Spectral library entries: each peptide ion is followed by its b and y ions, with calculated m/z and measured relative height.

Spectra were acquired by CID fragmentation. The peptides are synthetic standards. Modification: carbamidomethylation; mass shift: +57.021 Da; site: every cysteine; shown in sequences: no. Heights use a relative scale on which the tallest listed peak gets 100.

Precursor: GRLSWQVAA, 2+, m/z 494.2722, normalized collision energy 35
(161.092, 6) "y2"
(260.160, 4) "y3"
(364.696, 1) "b6^2"
(388.219, 2) "y4"
(414.246, 16) "b4"
(449.748, 100) "b8^2"
(465.761, 6) "y8^2"
(600.325, 3) "b5"
(728.384, 7) "b6"
(774.414, 1) "y7"
(827.452, 24) "b7"

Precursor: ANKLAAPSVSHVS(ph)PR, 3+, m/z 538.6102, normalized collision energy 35
(157.595, 1) "b3^2"
(175.119, 7) "y1"
(186.087, 3) "b2"
(272.172, 100) "y2"
(314.182, 10) "b3"
(338.152, 5) "y5^2"
(381.668, 10) "y6^2"
(427.266, 27) "b4"
(431.203, 5) "y7^2"
(439.170, 10) "y3"
(470.267, 4) "b10^2"
(474.719, 19) "y8^2"
(498.303, 17) "b5"
(523.245, 46) "y9^2"
(558.763, 15) "y10^2"
(569.341, 10) "b6"
(588.330, 6) "b12^2"
(594.282, 42) "y11^2"
(650.824, 47) "y12^2"
(666.393, 6) "b7"
(671.829, 16) "b13^2"
(675.297, 7) "y5"
(714.872, 8) "y13^2"
(720.356, 1) "b14^2"
(753.425, 2) "b8"
(762.329, 11) "y6"
(852.494, 3) "b9"
(861.398, 2) "y7"
(939.526, 2) "b10"
(948.430, 2) "y8"
(1045.483, 2) "y9"

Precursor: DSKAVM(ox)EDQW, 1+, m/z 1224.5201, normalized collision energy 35
(402.198, 2) "b4"
(501.267, 10) "b5"
(648.302, 5) "b6"
(724.261, 14) "y5"
(777.345, 20) "b7"
(823.329, 7) "y6"
(892.372, 71) "b8"
(894.366, 11) "y7"
(1020.430, 48) "b9"
(1022.461, 21) "y8"
(1109.493, 100) "y9"

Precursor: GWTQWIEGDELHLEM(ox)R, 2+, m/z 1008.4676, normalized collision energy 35
(322.154, 11) "y2"
(451.197, 19) "y3"
(564.281, 33) "y4"
(659.294, 22) "b5"
(701.340, 59) "y5"
(772.378, 48) "b6"
(814.424, 30) "y6"
(836.393, 19) "y13^2"
(886.917, 52) "y14^2"
(901.420, 19) "b7"
(943.467, 59) "y7"
(958.442, 7) "b8"
(1058.494, 15) "y8"
(1073.469, 15) "b9"
(1115.515, 100) "y9"
(1202.511, 11) "b10"
(1244.558, 100) "y10"
(1315.595, 19) "b11"
(1357.642, 67) "y11"
(1452.654, 44) "b12"
(1543.721, 22) "y12"
(1565.738, 33) "b13"
(1694.781, 22) "b14"

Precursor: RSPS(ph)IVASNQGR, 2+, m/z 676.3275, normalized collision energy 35
(232.140, 4) "y2"
(244.140, 42) "b2"
(316.659, 1) "y6^2"
(341.193, 17) "b3"
(360.199, 6) "y3"
(360.676, 5) "b6^2"
(366.193, 2) "y7^2"
(396.194, 3) "b7^2"
(422.735, 3) "y8^2"
(439.710, 3) "b8^2"
(474.242, 18) "y4"
(496.732, 4) "b9^2"
(506.235, 4) "y9^2"
(508.192, 5) "b4"
(554.761, 16) "y10^2"
(560.761, 9) "b10^2"
(561.274, 46) "y5"
(589.272, 9) "b11^2"
(598.277, 11) "y11^2"
(621.276, 9) "b5"
(632.311, 100) "y6"
(720.344, 34) "b6"
(731.379, 50) "y7"
(791.381, 30) "b7"
(844.464, 63) "y8"
(878.413, 6) "b8"
(992.456, 6) "b9"
(1011.462, 33) "y9"
(1108.515, 59) "y10"
(1120.515, 3) "b10"
(1177.536, 45) "b11"
(1195.547, 20) "y11"